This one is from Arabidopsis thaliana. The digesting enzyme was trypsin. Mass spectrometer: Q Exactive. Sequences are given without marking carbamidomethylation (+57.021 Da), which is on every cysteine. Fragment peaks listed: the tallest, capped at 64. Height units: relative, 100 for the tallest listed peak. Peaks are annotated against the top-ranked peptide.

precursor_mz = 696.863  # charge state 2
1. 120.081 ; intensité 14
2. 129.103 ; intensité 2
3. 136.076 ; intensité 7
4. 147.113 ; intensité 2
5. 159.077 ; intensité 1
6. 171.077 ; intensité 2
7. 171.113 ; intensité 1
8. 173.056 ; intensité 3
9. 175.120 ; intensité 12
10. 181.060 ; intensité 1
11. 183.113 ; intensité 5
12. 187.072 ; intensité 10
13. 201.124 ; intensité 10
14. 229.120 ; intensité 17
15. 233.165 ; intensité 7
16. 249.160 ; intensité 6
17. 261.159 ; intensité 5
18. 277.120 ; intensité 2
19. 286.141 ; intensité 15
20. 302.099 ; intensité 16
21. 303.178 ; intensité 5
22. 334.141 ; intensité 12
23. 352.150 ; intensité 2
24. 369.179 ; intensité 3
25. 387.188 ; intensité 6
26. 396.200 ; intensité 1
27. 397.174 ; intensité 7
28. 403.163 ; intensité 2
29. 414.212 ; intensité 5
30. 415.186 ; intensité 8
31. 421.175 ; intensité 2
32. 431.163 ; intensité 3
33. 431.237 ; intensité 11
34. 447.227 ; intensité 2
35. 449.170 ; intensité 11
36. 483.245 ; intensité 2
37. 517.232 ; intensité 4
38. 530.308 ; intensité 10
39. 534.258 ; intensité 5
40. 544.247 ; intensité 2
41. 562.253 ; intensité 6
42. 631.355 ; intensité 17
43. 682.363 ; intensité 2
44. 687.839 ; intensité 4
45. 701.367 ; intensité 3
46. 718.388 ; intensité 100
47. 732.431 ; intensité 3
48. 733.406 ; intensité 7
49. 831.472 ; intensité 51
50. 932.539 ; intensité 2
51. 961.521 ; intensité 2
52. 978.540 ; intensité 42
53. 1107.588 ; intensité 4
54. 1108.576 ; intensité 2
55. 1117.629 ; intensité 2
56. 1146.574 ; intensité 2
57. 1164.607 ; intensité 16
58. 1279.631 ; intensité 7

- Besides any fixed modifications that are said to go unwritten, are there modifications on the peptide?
  No modification to report.

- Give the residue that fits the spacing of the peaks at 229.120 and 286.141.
  A gap of 57.021 fits glycine (G), residue mass 57.021.

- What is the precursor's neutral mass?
  Subtract 1.00728 from the m/z and multiply the result by 2: 1391.711 Da.

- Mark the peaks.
  175.12 (y1 +R) | 303.18 (y2 +Q) | 431.24 (y3 +Q) | 530.31 (y4 +V) | 631.36 (y5 +T) | 718.39 (y6 +S) | 831.47 (y7 +I) | 978.54 (y8 +F) | 1107.59 (y9 +E) | 1164.61 (y10 +G) | 1279.63 (y11 +D) | 229.12 (b2 +LD) | 286.14 (b3 +G) | 415.19 (b4 +E) | 562.25 (b5 +F) | 414.21 (y3-NH3) | 701.37 (y6-NH3) | 961.52 (y8-NH3) | 397.17 (b4-H2O) | 544.25 (b5-H2O) | 201.12 (a2) | 387.19 (a4) | 534.26 (a5) | 159.08 (int. GE-CO) | 173.06 (int. DG) | 187.07 (int. GE) | 233.17 (int. FI-CO) | 261.16 (int. FI) | 277.12 (int. EF) | 302.10 (int. DGE) | 334.14 (int. GEF) | 447.23 (int. GEFI) | 449.17 (int. DGEF) | 120.08 (imm. F)

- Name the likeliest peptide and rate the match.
  LDGEFISTVQQR
Certainty: 0.99

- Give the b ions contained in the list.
  b2, b3, b4 and b5.

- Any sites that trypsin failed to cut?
  No.